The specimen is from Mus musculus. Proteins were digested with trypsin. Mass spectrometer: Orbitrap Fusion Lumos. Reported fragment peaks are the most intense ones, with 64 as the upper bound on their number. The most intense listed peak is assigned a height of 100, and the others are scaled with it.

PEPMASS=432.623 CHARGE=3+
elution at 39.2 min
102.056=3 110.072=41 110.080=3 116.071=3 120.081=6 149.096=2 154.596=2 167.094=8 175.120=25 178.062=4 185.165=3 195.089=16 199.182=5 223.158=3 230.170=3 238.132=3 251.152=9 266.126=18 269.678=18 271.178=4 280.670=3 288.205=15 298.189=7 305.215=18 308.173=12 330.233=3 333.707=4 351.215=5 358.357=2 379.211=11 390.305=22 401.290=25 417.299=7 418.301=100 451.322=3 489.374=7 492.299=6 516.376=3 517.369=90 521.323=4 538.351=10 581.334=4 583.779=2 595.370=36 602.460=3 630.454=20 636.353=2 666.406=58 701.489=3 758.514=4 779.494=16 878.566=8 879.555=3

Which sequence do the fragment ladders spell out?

Precursor at m/z 432.623 and 3+, hence neutral mass 1294.847 Da.

y-ion ladder, read starting at the C-terminus, from H2O plus a proton (19.018):
y1 175.120: +156.102 = R
y2 288.205: +113.085 = L/I
y3 401.290: +113.085 = L/I
y4 538.351: +137.061 = H
y5 595.370: +57.019 = G
y6 666.406: +71.036 = A
y7 779.494: +113.088 = L/I
y8 878.566: +99.072 = V
Step from the last y ion to MH+: 417.29 = L/I with the terminal +304.21

b series, reading in from the N-terminus, initial value a proton (1.007):
b1 418.301: +417.294 = L/I with the terminal +304.21
b2 517.369: +99.068 = V
b3 630.454: +113.085 = L/I
b4 701.489: +71.035 = A
b5 758.514: +57.025 = G

Record: peptide (tmtpro)-LVIAGHLLR, matched; mass 1294.841 Da, calculated. The mass differences alone cannot distinguish L from I.

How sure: 0.99
Interpreted peaks: 110.072 is imm H, 167.094 is internal GH-CO, 175.120 is y1, 195.089 is internal GH, 223.158 is internal HL-CO, 251.152 is internal HL, 266.126 is internal AGH, 269.678 is y4++, 271.178 is y2-NH3, 288.205 is y2, 298.189 is y5++, 305.215 is whole tag, 308.173 is internal GHL, 333.707 is y6++, 379.211 is internal IAGH, 390.305 is a1, 401.290 is y3, 418.301 is b1, 489.374 is a2, 517.369 is b2, 521.323 is y4-NH3, 538.351 is y4, 595.370 is y5, 602.460 is a3, 630.454 is b3, 666.406 is y6, 701.489 is b4, 758.514 is b5, 779.494 is y7, 878.566 is y8